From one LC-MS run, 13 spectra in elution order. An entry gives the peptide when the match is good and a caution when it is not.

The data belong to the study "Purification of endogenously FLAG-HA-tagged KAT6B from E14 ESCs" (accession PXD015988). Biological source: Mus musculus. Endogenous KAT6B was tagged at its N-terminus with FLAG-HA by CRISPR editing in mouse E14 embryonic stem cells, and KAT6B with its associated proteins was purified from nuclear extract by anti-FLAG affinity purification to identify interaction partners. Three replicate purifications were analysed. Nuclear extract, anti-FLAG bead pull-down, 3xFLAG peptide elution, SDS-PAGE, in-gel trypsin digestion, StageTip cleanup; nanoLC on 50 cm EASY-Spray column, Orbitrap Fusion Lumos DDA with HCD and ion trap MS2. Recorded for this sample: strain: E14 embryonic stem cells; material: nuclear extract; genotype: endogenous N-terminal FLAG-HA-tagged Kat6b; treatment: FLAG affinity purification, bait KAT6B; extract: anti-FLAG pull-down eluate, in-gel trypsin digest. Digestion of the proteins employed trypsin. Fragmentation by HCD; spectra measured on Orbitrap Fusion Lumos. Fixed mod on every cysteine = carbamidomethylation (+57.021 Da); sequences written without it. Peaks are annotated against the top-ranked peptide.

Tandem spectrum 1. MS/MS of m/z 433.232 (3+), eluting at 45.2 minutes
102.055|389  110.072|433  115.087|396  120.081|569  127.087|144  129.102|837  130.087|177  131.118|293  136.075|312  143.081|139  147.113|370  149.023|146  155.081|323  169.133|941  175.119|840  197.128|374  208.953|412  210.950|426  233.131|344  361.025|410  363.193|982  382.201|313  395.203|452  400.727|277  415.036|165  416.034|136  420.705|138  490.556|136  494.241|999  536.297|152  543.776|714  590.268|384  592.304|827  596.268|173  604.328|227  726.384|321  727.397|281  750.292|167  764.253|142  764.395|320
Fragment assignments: y1 +R at 175.12, y6^2 at 363.19, y7^2 +D at 420.71, y8^2 +F at 494.24, y9^2 +V at 543.78, y10^2 +P at 592.30, y10^3 at 395.20, immonium E at 102.06, immonium H at 110.07, immonium F at 120.08
Best candidate: IPVFDAGHERR picked at isotope +1
Reliability: 0.99
Molecular formula: C57H89N19O16
Explained intensity: 41%
Protein: DNA methyltransferase 1-associated protein 1 (Dmap1, Q9JI44)
Observed mass: 1296.674 Da (M+1 peak)

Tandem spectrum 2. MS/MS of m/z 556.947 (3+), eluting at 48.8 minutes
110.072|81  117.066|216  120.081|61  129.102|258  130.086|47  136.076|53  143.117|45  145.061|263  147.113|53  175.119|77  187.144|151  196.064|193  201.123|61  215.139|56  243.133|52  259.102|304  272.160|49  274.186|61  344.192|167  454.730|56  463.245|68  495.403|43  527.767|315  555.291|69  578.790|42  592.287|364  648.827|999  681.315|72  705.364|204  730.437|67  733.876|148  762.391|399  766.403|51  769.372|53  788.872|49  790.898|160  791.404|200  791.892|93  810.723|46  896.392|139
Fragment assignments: y1 +R at 175.12, y6 at 769.37, y7^2 +R at 463.25, y8^2 +E at 527.77, y9^2 +E at 592.29, y10^2 +L at 648.83, y11^2 +I at 705.36, y12^2 +G at 733.88, y13^2 +G at 762.39, y14^2 +G at 790.90, b2 +SG at 145.06, b4 +GG at 259.10, b11^2 at 555.29, y7-NH3^2 at 454.73, a2 at 117.07, int(LS) at 201.12, int(LE-CO) at 215.14, int(LE) at 243.13, immonium H at 110.07, y14^2 13C at 791.40
Best candidate: SGGGILEERPLSHCR picked at isotope +1
Reliability: 0.99
Molecular formula: C68H114N24O23S
Explained intensity: 70%
Protein: ATPase family AAA domain-containing protein 5 (Atad5, Q4QY64)
Observed mass: 1667.819 Da (M+1 peak)

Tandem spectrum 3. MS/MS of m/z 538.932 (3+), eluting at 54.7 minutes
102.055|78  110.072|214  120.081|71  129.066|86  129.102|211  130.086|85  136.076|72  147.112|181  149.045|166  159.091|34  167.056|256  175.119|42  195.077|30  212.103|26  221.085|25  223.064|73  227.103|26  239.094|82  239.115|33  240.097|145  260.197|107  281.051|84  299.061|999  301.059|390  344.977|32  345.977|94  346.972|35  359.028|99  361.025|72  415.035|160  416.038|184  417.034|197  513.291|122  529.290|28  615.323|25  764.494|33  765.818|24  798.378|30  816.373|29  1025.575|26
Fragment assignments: y1 +K at 147.11, y2 +L at 260.20, y8 at 1025.58, y8^2 at 513.29, y1-H2O at 129.10, y1-NH3 at 130.09, b2-H2O at 240.10, a1 at 102.06, immonium W at 159.09
Best candidate: EQEDSPEWQKPLK picked at isotope +1
Reliability: 0.75
Observed mass: 1613.774 Da (M+1 peak)

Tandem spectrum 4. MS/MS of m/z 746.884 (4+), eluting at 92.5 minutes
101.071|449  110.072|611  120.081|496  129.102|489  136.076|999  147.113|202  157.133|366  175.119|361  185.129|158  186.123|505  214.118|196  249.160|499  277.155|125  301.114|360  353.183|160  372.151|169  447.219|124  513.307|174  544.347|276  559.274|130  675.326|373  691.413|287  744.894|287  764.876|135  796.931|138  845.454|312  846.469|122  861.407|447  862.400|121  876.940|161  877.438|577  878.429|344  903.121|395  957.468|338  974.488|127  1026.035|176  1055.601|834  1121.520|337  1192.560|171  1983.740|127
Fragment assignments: y1 +R at 175.12, y4 +PLQ at 513.31, y7 +ANF at 845.45, y9 +PI at 1055.60, y14^2 at 796.93, y15^2 +C at 876.94, y18^2 +GQL at 1026.04, b2 +LY at 277.16, b9^2 at 559.27, y13-NH3^2 at 744.89, a2 at 249.16, int(LA-CO) at 157.13, int(LA) at 185.13, immonium Q at 101.07, immonium H at 110.07, immonium F at 120.08, immonium Y at 136.08, y15^2 13C at 877.44
Best candidate: LYKDHFQGQLCSLAEHPIANFPLQR picked at isotope +2
Reliability: 0.90
Molecular formula: C135H204N38O37S
Explained intensity: 54%
Protein: Nucleolar protein 9 (Nop9, Q8BMC4)
Observed mass: 2983.507 Da (M+2 peak)

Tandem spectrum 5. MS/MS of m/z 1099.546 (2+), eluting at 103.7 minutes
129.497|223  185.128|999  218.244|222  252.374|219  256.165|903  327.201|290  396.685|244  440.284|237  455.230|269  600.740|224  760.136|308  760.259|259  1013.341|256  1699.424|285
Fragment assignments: b2 +AL at 185.13, b3 +A at 256.17, b5 +LA at 440.28
Best candidate: ALALANSDSM[Oxidation]YIENLEAVQK picked at isotope +2
Reliability: 0.55
Observed mass: 2197.077 Da (M+2 peak)

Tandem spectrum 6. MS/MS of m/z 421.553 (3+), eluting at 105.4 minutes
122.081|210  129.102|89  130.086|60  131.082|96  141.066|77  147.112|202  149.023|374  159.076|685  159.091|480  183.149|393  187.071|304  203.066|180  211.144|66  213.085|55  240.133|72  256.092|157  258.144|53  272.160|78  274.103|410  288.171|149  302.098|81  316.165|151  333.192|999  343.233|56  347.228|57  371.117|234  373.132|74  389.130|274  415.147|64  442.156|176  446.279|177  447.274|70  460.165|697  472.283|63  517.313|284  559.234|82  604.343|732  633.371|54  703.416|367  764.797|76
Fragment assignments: y1 +K at 147.11, y2 +W at 333.19, y3 +I at 446.28, y4 +A at 517.31, y5 +S at 604.34, y6 +V at 703.42, b2 +DA at 187.07, b3 +S at 274.10, b4 +D at 389.13, b5 +A at 460.17, b6 +V at 559.23, y1-H2O at 129.10, y1-NH3 at 130.09, y2-NH3 at 316.17, b3-H2O at 256.09, b4-H2O at 371.12, b5-H2O at 442.16, a2 at 159.08, int(SD) at 203.07, int(VSA-H2O) at 240.13, int(VSA) at 258.14, int(SAI) at 272.16, immonium W at 159.09
Best candidate: DASDAVVSAIWK picked at isotope +1
Reliability: 0.99
Molecular formula: C56H88N14O19
Explained intensity: 78%
Protein: Telomere-associated protein RIF1 (Rif1, Q6PR54)
Observed mass: 1261.637 Da (M+1 peak)

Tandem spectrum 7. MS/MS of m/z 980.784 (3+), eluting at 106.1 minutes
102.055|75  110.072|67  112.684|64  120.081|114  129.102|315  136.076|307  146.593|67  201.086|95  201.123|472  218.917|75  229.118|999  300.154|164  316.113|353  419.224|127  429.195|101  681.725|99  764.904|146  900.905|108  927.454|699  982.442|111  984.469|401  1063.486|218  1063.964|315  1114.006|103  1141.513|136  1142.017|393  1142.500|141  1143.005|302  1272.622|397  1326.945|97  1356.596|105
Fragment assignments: y16^2 at 900.91, y17^2 +Y at 982.44, y18^2 +Y at 1063.96, y20^2 +GV at 1142.02, b2 +VE at 229.12, b3 +A at 300.15, b4 +E at 429.20, a2 at 201.12, int(EA) at 201.09, int(AED) at 316.11, immonium E at 102.06, immonium H at 110.07, immonium F at 120.08, immonium Y at 136.08
Best candidate: VEAEDLGVYYCFQGSHVPYTFGSGTR picked at isotope +1
Reliability: 0.90
Molecular formula: C132H187N33O42S
Explained intensity: 51%
Protein: Anti-HIV fusion peptide monocolonal anitbody light chain vFP2.01 (A0A2S0DFJ0)
Observed mass: 2939.330 Da (M+1 peak)

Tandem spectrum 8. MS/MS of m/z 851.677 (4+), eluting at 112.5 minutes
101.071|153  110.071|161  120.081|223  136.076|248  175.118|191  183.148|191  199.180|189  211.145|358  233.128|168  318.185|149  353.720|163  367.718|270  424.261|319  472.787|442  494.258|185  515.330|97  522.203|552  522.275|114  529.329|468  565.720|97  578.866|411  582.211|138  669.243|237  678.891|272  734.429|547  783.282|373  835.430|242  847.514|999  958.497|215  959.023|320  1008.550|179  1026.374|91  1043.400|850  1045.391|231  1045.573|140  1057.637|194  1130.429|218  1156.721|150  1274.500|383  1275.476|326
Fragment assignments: y1 +R at 175.12, y4 +SCC at 582.21, y5 +S at 669.24, y6 +N at 783.28, y8 +PY at 1043.40, y8^2 at 522.20, y9 +S at 1130.43, y9^2 at 565.72, y11 +GS at 1274.50, b4 at 522.28, b5^2 +L at 318.19, b6 +V at 734.43, b6^2 at 367.72, b7 +L at 847.51, b7^2 at 424.26, b8^2 +P at 472.79, b9 +L at 1057.64, b9^2 at 529.33, b10 +V at 1156.72, b10^2 at 578.87, b17^2 at 959.02, b18^2 +V at 1008.55, y8-NH3 at 1026.37, b12-H2O^2 at 678.89, int(LP-CO) at 183.15, int(LP) at 211.15, immonium Q at 101.07, immonium H at 110.07, immonium Y at 136.08
Best candidate: RLHDLVLPLVMSVQ[Deamidated]QGEVLGSSPYNSSCCR picked at isotope +1
Reliability: 0.30
Competing matches: RLHDLVLPLVMSVQQ[Deamidated]GEVLGSSPYNSSCCR picked at isotope +1 (0.30); RLHDLVLPLVMSVQQGEVLGSSPYNSSCCR picked at isotope +2 (0.30)
Protein: Proline-, glutamic acid- and leucine-rich protein 1 (Pelp1, Q9DBD5)
Observed mass: 3402.679 Da (M+1 peak)

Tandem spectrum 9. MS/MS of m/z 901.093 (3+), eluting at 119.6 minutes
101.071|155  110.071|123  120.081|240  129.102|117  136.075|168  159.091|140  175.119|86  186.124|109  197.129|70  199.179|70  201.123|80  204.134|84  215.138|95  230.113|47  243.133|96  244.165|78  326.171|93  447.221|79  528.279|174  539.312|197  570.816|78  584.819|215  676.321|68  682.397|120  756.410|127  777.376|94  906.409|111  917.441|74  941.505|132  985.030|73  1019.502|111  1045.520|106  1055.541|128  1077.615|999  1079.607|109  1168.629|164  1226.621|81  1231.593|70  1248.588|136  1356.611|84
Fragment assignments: y1 +R at 175.12, y12 at 1356.61, b5 at 676.32, b7 +LQ at 917.44, b8 +Q at 1045.52, b9 +W at 1231.59, immonium Q at 101.07, immonium F at 120.08, immonium W at 159.09
Best candidate: RFEDQLQQWLSQDSQAFTESTR picked at isotope +1
Reliability: 0.60
Observed mass: 2700.257 Da (M+1 peak)

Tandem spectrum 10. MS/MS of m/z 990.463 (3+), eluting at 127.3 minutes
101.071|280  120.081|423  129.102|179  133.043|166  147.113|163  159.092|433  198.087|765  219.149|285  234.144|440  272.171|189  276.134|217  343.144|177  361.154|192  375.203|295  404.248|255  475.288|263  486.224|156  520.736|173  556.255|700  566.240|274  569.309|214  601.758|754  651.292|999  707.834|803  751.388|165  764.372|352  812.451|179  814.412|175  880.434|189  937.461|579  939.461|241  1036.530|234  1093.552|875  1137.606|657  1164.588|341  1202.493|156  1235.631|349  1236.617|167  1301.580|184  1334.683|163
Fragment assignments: y1 +K at 147.11, y7 at 812.45, y10 +PLD at 1137.61, y10^2 at 569.31, b3 +VFQ at 375.20, y1-H2O at 129.10, a2 at 219.15, immonium Q at 101.07, immonium F at 120.08, immonium C(cam) at 133.04, immonium W at 159.09
Best candidate: VFQFLCSQSCCNWLPLDGWSHVVK picked at isotope +2
Reliability: 0.55
Observed mass: 2968.367 Da (M+2 peak)

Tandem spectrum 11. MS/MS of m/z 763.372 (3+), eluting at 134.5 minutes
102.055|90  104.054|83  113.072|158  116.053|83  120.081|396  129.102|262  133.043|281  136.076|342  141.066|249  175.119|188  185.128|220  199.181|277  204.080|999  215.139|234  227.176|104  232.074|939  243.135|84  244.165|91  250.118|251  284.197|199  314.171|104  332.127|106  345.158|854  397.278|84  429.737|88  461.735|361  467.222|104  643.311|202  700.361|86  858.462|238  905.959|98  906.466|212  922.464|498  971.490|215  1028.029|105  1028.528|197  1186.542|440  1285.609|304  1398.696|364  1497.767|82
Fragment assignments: y1 +R at 175.12, y3 +YE at 467.22, y9 at 1186.54, y10 +V at 1285.61, y10^2 at 643.31, y11 +L at 1398.70, y12 +V at 1497.77, y16^2 at 971.49, y17^2 +L at 1028.03, b2 +CA at 232.07, b3 +L at 345.16, a1 at 133.04, a2 at 204.08, int(AL) at 185.13, int(ALV) at 284.20, int(EAL) at 314.17, int(MEA) at 332.13, int(ALVL) at 397.28, immonium E at 102.06, immonium M at 104.05, immonium F at 120.08, immonium Y at 136.08, y17^2 13C at 1028.53
Best candidate: CALMEALVLVSNQFKDYER picked at isotope +2
Reliability: 0.90
Molecular formula: C100H160N26O31S2
Explained intensity: 67%
Protein: Exportin-5 (Xpo5, Q924C1)
Observed mass: 2287.094 Da (M+2 peak)

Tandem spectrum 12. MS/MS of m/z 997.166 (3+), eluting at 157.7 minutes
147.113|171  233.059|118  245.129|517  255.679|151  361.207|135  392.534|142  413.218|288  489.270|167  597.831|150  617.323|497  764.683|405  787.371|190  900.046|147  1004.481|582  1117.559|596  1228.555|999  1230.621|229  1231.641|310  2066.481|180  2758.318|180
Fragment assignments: y1 +K at 147.11, y3 +DV at 361.21, y4 +Q at 489.27, y6 +GA at 617.32, y9 +NCL at 1004.48, y10 +I at 1117.56, b11 at 1228.56, int(ML) at 245.13
Best candidate: SSSEHVLEMLDPFVSVLINCLGAQDVK picked at isotope +2
Reliability: 0.90
Molecular formula: C130H211N33O43S2
Explained intensity: 60%
Protein: Small subunit processome component 20 homolog (Utp20, Q5XG71)
Observed mass: 2988.476 Da (M+2 peak)

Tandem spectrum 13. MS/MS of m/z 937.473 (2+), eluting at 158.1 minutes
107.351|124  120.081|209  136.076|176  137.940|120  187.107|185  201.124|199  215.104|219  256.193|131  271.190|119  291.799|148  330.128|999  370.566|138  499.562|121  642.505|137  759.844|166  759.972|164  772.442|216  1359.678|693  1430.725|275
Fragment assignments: y6 at 772.44, y11 at 1359.68, y12 +A at 1430.73, b2 +DV at 215.10, b3 +D at 330.13, a2 at 187.11
Best candidate: DVDLATEEEVLEELLR picked at isotope +1
Reliability: 0.90
Molecular formula: C80H133N19O32
Explained intensity: 57%
Protein: Nibrin (Nbn, Q9R207)
Observed mass: 1872.931 Da (M+1 peak)